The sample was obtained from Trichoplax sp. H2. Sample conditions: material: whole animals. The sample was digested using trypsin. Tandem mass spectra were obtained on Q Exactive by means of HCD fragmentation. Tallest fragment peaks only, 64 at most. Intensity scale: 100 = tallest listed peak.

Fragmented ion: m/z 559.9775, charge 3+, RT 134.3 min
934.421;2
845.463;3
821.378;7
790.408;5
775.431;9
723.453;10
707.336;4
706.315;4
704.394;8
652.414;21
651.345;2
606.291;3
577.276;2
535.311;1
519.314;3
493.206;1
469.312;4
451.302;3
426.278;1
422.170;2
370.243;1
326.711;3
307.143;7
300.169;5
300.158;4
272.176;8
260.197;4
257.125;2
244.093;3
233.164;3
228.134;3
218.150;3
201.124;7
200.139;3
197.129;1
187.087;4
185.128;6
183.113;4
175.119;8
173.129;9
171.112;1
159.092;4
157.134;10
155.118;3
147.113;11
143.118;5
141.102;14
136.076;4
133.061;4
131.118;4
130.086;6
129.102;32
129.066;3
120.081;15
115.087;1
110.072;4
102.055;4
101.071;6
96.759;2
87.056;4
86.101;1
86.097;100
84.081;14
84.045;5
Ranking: {"LNKDATFIAGQATSIK": "high"}
Calculated monoisotopic mass: 1676.9097 Da; Intensity explained: 52%; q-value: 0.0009; Measured neutral mass: 1676.911 Da; Residues the ladder does not order: L1-N2, K3-F7, G10-Q11, A12-S14
Ions assigned: 147.113 is y1; 260.197 is y2; 519.314 is y5; 704.394 is y7; 775.431 is y8; 228.134 is b2; 790.408 is b7; 129.102 is y1-H2O; 130.086 is y1-NH3; 200.139 is a2; 257.125 is int. AGQ; 84.045 is imm. Q-NH3; 84.081 is imm. K-NH3; 86.097 is imm. L/I; 87.056 is imm. N; 101.071 is imm. Q; 120.081 is imm. F
Apparently also in the isolation window: LWNTLADC[Carbamidomethyl]K (2+, m/z 560.78): 300.169 is b2; 307.143 is y2; 422.170 is y3; 493.206 is y4; 606.291 is y5; 707.336 is y6; 821.378 is y7